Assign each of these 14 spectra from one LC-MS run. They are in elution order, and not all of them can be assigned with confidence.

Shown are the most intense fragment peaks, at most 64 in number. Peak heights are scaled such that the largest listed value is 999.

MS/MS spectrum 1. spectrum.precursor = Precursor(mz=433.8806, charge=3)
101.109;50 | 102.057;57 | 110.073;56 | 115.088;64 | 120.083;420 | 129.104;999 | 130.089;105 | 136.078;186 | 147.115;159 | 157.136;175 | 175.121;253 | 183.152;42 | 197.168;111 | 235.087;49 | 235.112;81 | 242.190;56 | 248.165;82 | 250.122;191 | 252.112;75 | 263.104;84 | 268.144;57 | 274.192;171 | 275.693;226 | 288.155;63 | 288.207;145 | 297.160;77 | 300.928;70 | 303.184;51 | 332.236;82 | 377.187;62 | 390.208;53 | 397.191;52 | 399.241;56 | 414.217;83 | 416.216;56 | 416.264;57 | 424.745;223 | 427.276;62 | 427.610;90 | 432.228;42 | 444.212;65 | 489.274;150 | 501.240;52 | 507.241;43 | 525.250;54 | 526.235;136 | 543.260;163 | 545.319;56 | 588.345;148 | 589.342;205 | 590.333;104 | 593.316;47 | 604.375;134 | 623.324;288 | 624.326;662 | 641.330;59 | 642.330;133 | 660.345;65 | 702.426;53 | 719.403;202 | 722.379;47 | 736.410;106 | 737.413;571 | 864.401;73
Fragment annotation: none
Candidate: no peptide assigned

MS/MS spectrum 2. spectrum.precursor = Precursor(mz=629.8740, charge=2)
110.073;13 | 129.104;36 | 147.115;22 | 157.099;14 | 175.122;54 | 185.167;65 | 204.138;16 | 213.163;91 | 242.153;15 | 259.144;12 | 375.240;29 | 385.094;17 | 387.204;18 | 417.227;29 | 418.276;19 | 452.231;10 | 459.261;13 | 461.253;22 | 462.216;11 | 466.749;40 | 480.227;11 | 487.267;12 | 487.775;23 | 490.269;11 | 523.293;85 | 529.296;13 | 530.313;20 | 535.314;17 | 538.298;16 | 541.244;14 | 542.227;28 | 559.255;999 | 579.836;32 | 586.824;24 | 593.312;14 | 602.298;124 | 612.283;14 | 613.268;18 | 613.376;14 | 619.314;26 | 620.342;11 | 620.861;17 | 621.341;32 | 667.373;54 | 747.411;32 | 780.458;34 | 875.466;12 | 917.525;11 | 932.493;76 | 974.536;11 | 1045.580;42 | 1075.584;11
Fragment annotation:
175.122 y1 +R
375.240 y3 +IS
490.269 y4 +D
619.314 y5 +E
747.411 y6 +K
875.466 y7 +Q
932.493 y8 +G
466.749 y8 2+
1045.580 y9 +I
523.293 y9 2+
579.836 y10 2+ +L
213.163 b2 +VL
185.167 a2
620.861 precursor-NH3 2+
Candidate: VLIGQKEDISR as its M+1 isotope - 99%

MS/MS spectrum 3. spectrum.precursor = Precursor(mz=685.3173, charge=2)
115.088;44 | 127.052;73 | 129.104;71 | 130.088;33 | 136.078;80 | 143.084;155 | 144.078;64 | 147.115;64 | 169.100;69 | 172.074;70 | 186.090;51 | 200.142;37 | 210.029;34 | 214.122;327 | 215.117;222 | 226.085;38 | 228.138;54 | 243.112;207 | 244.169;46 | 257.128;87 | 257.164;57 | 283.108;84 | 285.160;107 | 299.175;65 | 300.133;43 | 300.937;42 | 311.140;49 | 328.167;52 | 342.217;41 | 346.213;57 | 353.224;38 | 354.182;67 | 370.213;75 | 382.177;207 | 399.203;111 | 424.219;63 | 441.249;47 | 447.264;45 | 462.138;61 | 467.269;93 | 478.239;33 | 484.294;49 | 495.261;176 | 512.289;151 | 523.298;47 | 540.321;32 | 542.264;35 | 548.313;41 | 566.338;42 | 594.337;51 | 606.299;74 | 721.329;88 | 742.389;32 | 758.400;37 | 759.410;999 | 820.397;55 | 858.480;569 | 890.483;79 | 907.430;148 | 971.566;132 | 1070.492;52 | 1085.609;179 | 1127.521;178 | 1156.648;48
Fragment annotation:
147.115 y1 +K
478.239 y4 +MAE
606.299 y6 +GA
721.329 y7 +D
820.397 y8 +V
907.430 y9 +S
1070.492 y10 +Y
1127.521 y11 +G
172.074 b1 +[Carbamidomethyl]-N
243.112 b2 +A
300.133 b3 +G
129.104 y1-H2O
130.088 y1-NH3
226.085 b2-NH3
283.108 b3-NH3
144.078 a1
215.117 a2
136.078 imm(Y)
Candidate: [Carbamidomethyl]-NAGYSVDGAMAEK - 80%

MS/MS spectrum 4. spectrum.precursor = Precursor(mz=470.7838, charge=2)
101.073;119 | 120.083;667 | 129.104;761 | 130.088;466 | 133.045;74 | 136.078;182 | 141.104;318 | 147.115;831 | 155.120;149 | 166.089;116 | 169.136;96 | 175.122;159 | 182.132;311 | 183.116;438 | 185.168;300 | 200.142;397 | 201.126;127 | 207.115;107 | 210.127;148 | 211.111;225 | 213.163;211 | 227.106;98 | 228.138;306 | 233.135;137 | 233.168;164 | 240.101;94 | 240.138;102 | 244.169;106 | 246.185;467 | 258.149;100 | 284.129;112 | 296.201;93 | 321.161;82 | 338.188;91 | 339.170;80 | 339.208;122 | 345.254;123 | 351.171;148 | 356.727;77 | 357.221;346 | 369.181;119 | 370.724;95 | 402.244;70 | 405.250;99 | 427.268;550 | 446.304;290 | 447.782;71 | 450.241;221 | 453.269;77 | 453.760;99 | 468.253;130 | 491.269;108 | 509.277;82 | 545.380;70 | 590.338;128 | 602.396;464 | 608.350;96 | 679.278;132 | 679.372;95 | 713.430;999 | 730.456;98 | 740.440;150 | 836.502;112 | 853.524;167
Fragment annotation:
147.115 y1 +K
246.185 y2 +V
345.254 y3 +V
446.304 y4 +T
602.396 y6 +GV
730.456 y7 +Q
211.111 b2 +N[Ammonia-loss]L
339.170 b3 +Q
129.104 y1-H2O
130.088 y1-NH3
713.430 y7-NH3
356.727 y7-H2O 2+
357.221 y7-NH3 2+
321.161 b3-H2O
183.116 a2
240.138 GVT-H2O internal
258.149 GVT internal
101.073 imm(Q)
Candidate: N[Ammonia-loss]LQGVTVVK - 40% / NLQ[Ammonia-loss]GVTVVK - 30%

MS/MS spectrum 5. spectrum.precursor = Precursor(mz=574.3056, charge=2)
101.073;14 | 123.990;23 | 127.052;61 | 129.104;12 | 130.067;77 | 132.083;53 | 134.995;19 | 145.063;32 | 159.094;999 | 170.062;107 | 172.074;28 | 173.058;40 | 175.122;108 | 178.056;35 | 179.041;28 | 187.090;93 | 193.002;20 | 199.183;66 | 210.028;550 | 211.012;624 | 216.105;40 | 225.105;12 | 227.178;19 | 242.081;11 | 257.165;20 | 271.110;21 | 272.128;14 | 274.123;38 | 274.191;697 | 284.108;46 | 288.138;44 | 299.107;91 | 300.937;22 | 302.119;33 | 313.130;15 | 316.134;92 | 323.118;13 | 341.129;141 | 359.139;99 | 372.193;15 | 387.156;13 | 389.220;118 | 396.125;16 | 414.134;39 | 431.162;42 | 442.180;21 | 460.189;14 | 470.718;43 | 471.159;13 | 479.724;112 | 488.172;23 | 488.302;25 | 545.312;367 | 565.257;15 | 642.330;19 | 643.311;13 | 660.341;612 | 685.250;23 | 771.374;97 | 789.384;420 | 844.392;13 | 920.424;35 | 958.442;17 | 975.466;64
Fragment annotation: none
Candidate: unassigned

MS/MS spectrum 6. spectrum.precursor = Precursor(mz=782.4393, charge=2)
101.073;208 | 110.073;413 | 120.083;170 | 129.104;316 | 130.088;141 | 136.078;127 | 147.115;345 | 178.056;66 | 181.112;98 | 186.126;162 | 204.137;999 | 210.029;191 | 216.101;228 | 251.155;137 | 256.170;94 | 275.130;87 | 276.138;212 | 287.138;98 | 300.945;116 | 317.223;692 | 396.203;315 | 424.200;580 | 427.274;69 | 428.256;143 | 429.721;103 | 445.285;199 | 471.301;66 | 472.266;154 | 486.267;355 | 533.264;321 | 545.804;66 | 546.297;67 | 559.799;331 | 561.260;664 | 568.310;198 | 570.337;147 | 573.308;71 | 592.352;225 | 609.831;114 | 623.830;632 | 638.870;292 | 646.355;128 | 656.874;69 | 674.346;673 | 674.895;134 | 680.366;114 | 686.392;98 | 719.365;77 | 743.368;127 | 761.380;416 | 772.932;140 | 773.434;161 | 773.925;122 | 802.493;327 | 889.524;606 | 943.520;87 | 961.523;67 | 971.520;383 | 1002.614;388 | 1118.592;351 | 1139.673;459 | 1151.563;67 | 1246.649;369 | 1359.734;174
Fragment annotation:
147.115 y1 +K
204.137 y2 +G
317.223 y3 +I
445.285 y4 +Q
592.352 y5 +F
802.493 y7 +PI
889.524 y8 +S
1002.614 y9 +I
1139.673 y10 +H
570.337 y10 2+
638.870 y11 2+ +H
216.101 b2 +SQ
287.138 b3 +A
424.200 b4 +H
561.260 b5 +H
674.346 b6 +I
761.380 b7 +S
429.721 b8 2+ +P
971.520 b9 +I
486.267 b9 2+
1118.592 b10 +F
559.799 b10 2+
1246.649 b11 +Q
623.830 b11 2+
1359.734 b12 +I
680.366 b12 2+
129.104 y1-H2O
130.088 y1-NH3
186.126 y2-H2O
427.274 y4-H2O
428.256 y4-NH3
743.368 b7-H2O
396.203 a4
533.264 a5
646.355 a6
943.520 a9
772.932 precursor-H2O 2+
251.155 HI internal
275.130 HH internal
276.138 FQ internal
101.073 imm(Q)
110.073 imm(H)
120.083 imm(F)
773.434 precursor-H2O 2+ 13C
Candidate: SQAHHISPIFQIGK as its M+1 isotope - 99%

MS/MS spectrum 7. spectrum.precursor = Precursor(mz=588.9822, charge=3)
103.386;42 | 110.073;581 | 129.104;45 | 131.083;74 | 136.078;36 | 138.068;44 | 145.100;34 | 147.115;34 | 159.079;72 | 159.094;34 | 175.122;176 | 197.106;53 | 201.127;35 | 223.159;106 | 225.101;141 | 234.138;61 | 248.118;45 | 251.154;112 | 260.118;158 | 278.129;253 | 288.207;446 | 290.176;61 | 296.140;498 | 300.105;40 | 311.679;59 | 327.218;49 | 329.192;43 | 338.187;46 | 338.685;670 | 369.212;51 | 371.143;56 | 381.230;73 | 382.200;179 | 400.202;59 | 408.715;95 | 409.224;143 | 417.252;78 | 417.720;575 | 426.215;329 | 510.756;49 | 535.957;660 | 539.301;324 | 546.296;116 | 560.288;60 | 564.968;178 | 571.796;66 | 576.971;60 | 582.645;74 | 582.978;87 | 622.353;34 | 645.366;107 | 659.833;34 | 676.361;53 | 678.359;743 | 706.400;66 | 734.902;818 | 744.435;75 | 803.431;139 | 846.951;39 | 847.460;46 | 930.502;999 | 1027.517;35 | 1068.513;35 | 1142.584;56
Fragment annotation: none
Candidate: not identified

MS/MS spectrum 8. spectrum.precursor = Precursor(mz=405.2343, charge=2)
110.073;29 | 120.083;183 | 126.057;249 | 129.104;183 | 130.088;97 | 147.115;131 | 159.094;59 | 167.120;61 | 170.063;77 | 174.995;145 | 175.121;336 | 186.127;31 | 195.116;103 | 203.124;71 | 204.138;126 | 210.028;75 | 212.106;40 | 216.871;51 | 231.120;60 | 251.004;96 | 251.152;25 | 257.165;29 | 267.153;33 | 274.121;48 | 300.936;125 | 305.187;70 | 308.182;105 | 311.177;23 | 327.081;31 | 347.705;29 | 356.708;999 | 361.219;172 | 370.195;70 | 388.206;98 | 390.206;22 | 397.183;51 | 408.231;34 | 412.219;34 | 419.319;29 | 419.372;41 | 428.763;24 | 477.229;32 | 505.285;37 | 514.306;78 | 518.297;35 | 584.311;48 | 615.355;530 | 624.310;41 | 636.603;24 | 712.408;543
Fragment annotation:
147.115 y1 +K
204.138 y2 +G
305.187 y3 +T
518.297 y5 +NV
615.355 y6 +P
308.182 y6 2+
712.408 y7 +P
356.708 y7 2+
195.116 b2 +PP
505.285 b5 +PNV
129.104 y1-H2O
130.088 y1-NH3
186.127 y2-H2O
347.705 y7-H2O 2+
388.206 b4-H2O
167.120 a2
212.106 PN internal
311.177 PNV internal
408.231 PPNV internal
Candidate: PPPNVTGK - 99%

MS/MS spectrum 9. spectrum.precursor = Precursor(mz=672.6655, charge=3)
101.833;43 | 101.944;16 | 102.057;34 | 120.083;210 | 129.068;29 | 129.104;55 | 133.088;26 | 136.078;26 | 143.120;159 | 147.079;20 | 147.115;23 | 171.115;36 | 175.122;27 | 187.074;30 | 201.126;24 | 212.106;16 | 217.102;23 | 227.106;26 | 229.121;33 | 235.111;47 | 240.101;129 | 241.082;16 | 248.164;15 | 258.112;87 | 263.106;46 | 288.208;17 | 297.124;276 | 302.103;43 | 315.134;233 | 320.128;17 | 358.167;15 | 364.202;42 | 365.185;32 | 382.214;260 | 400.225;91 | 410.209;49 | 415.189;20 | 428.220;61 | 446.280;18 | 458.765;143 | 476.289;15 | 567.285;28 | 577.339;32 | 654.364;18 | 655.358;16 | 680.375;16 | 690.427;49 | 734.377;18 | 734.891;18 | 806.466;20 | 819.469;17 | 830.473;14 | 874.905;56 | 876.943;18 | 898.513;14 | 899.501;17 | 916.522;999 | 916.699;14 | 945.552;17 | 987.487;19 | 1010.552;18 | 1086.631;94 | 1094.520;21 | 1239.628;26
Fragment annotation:
147.115 y1 +K
446.280 y4 +NGK
806.466 y7 +FNV
1010.552 y9 +GF
1239.628 y11 +ND
734.377 y13 2+ +EV
876.943 y16 2+ +GEV
263.106 b2 +FD
320.128 b3 +G
129.104 y1-H2O
235.111 a2
102.057 imm(E)
120.083 imm(F)
Candidate: FDGEVEVNDGFFNVNGKK as its M+1 isotope - 90%

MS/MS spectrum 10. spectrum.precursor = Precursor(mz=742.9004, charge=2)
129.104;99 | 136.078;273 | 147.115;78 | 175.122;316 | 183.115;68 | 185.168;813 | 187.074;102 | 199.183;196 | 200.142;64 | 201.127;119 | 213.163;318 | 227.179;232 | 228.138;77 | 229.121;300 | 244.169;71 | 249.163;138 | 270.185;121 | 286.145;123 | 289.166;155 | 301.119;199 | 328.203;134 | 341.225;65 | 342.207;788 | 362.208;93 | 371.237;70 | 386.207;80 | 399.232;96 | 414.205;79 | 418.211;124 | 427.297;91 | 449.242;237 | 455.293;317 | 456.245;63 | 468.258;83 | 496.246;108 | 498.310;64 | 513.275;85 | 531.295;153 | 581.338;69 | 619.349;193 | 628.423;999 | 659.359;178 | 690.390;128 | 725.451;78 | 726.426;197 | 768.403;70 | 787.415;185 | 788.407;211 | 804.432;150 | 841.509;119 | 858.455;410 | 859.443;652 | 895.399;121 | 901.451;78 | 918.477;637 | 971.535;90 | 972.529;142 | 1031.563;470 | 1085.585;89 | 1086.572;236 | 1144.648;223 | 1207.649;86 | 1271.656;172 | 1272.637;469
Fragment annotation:
175.122 y1 +R
289.166 y2 +N
418.211 y3 +E
531.295 y4 +L
659.359 y5 +Q
788.407 y6 +Q[Deamidated]
859.443 y7 +A
972.529 y8 +I
1086.572 y9 +N
1272.637 y11 +GE
213.163 b2 +LV
270.185 b3 +G
399.232 b4 +E
513.275 b5 +N
496.246 b5-NH3
185.168 a2
371.237 a4
286.145 VGE internal
301.119 GEN internal
414.205 GENI internal
Candidate: LVGENIAQ[Deamidated]QLENR - 90%

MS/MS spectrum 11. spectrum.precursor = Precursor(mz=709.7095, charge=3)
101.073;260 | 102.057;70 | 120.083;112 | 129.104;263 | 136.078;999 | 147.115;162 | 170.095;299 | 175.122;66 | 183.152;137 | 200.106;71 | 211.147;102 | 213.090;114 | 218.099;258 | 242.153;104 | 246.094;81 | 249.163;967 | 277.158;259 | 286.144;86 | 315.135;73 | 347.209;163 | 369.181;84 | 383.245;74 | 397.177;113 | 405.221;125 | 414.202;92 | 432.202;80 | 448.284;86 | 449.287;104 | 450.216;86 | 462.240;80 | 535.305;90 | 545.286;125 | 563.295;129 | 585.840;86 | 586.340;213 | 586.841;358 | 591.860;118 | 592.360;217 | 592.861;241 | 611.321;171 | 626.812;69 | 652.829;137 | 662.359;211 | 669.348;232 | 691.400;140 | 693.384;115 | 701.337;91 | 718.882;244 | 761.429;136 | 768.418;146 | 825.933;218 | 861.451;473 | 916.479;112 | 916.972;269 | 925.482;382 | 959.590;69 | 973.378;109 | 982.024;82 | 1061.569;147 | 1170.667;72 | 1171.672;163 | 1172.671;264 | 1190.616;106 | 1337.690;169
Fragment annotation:
175.122 y1 +R
347.209 y3 +AT
462.240 y4 +D
662.359 y6 +TV
761.429 y7 +V
1061.569 y10 +GDK
1190.616 y11 +E
1337.690 y12 +F
669.348 y12 2+
718.882 y13 2+ +V
768.418 y14 2+ +V
825.933 y15 2+ +D
861.451 y16 2+ +A
925.482 y17 2+ +Q
982.024 y18 2+ +L
277.158 b2 +YL
405.221 b3 +Q
916.479 y17-H2O 2+
916.972 b17-H2O 2+
249.163 a2
200.106 QA internal
242.153 LQ internal
286.144 ADV internal
315.135 QAD internal
414.202 QADV internal
101.073 imm(Q)
102.057 imm(E)
120.083 imm(F)
136.078 imm(Y)
Candidate: YLQADVVFEGDKVTVDATR as its M+1 isotope - 99%

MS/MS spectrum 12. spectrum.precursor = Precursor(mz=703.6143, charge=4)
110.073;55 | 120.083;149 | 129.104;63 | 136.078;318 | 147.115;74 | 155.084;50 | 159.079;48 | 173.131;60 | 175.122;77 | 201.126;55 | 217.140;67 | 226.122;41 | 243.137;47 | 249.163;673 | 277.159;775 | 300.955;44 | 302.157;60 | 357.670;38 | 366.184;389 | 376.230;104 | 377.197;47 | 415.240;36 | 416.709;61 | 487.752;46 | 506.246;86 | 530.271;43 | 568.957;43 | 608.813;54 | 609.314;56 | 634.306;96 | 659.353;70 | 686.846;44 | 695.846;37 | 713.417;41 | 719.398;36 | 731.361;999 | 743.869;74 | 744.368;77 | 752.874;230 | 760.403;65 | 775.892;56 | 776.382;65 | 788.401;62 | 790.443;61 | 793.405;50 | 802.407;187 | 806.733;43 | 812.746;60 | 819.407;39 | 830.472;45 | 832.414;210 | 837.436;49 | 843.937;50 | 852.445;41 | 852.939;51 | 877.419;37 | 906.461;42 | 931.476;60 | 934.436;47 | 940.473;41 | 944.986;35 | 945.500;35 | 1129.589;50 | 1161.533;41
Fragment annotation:
175.122 y1 +R
377.197 y3 +MA
506.246 y4 +E
634.306 y5 +Q
731.361 y6 +P
366.184 y6 2+
832.414 y7 +T
416.709 y7 2+
931.476 y8 +V
277.159 b2 +YI
376.230 b3 +V
940.473 b17 2+
357.670 y6-NH3 2+
249.163 a2
155.084 PG internal
173.131 VT-CO internal
201.126 VT internal
226.122 PQ internal
243.137 IE internal
302.157 PGF internal
415.240 PGFI internal
530.271 PGFID internal
110.073 imm(H)
120.083 imm(F)
136.078 imm(Y)
Candidate: YIVPGFIDAHVHIESSNVTPQEMAR as its M+1 isotope - 85%

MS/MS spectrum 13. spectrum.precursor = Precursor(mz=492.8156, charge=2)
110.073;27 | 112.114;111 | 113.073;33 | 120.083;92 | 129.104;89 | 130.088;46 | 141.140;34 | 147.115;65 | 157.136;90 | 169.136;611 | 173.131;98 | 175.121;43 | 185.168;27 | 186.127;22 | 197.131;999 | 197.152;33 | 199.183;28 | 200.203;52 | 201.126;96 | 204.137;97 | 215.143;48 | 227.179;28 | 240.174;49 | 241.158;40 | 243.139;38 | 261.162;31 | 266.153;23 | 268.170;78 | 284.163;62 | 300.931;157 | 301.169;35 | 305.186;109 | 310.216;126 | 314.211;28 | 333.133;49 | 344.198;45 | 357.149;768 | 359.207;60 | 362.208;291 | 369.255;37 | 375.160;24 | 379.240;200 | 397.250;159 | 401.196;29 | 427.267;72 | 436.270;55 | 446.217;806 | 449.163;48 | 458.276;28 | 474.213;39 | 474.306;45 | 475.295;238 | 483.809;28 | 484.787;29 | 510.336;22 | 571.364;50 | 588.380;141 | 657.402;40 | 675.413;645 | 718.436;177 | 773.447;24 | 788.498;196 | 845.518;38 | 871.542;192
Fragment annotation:
147.115 y1 +K
204.137 y2 +G
305.186 y3 +T
362.208 y4 +G
475.295 y5 +L
588.380 y6 +L
675.413 y7 +S
788.498 y8 +L
845.518 y9 +G
197.131 b2 +[Delta:H(2)C(2)]-LG
310.216 b3 +L
397.250 b4 +S
510.336 b5 +L
129.104 y1-H2O
130.088 y1-NH3
186.127 y2-H2O
344.198 y4-H2O
657.402 y7-H2O
379.240 b4-H2O
112.114 a1
169.136 a2
369.255 a4
483.809 precursor-H2O 2+
173.131 LS-CO internal
199.183 LL-CO internal
201.126 LS internal
227.179 LL internal
314.211 LSL internal
Candidate: [Delta:H(2)C(2)]-LGLSLLGTGK - 75% / [Delta:H(2)C(2)]-LGISLLGTGK - 15%

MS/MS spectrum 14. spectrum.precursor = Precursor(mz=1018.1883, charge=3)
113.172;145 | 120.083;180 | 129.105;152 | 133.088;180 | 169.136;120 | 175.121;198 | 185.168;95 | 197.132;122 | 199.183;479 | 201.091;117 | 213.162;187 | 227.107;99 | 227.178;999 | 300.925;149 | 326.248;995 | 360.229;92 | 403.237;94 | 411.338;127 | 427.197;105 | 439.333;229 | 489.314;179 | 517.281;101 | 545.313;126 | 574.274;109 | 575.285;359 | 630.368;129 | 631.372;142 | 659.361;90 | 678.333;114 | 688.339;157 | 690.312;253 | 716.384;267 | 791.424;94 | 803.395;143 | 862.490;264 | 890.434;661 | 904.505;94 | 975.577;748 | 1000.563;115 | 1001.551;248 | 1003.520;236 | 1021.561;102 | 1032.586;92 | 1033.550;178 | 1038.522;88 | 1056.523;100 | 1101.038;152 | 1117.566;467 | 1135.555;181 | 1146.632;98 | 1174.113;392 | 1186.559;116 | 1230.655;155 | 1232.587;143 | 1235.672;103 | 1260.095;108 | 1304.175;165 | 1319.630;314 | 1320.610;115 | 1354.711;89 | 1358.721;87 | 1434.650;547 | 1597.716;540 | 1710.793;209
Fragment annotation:
678.333 y5
791.424 y6 +I
904.505 y7 +I
1033.550 y8 +E
517.281 y8 2+
1146.632 y9 +L
1038.522 y17 2+
1117.566 y19 2+ +GT
1174.113 y20 2+ +I
1230.655 y21 2+ +I
1304.175 y22 2+ +F
1354.711 y23 2+ +T
129.105 y1-H2O
427.197 b5-H2O
574.274 b6-H2O
688.339 b7-NH3
120.083 imm(F)
Candidate: AGNTTFIIGTEDEKVDDVLEIIKENC[Carbamidomethyl]K as its M+1 isotope - 85%

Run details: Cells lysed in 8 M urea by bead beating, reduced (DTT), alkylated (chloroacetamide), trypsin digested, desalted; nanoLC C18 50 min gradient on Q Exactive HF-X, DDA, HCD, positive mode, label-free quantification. Sample details: material: bacterial cells; medium: meat simulation medium; time: exponential growth phase. Cleaved with trypsin. The mass spectrometer used was Q Exactive HF-X, with HCD as the fragmentation method.